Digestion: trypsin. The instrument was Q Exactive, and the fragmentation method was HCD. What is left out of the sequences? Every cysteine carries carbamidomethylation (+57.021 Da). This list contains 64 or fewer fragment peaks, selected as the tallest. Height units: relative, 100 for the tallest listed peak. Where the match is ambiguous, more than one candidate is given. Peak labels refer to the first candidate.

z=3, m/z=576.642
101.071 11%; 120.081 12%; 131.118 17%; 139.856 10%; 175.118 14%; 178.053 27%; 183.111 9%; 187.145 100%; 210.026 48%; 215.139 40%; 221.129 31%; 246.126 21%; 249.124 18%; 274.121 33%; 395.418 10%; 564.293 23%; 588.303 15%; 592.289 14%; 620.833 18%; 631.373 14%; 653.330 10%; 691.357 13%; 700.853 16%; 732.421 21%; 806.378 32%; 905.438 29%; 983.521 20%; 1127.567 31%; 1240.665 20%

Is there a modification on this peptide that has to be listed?
No modification to report.

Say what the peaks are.
y1+ +R at 175.118; y5+ at 631.373; y6+ +T at 732.421; y9+ +GGH at 983.521; y11+ +GS at 1127.567; y11++ at 564.293; y12+ +I at 1240.665; y12++ at 620.833; y13++ +C at 700.853; b2+ +TI at 215.139; a2+ at 187.145; internal LC-CO at 246.126; internal LC at 274.121

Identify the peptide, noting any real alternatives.
TILCIGSGGHTTELLR
Match probability: 0.99

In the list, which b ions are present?
b2.

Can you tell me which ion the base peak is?
The peak at m/z 187.145 is assigned to a2+, which represents the first 2 residues (TI), charge 1+, minus CO.

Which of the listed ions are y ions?
y1, y5, y6, y9, y11, y12 and y13.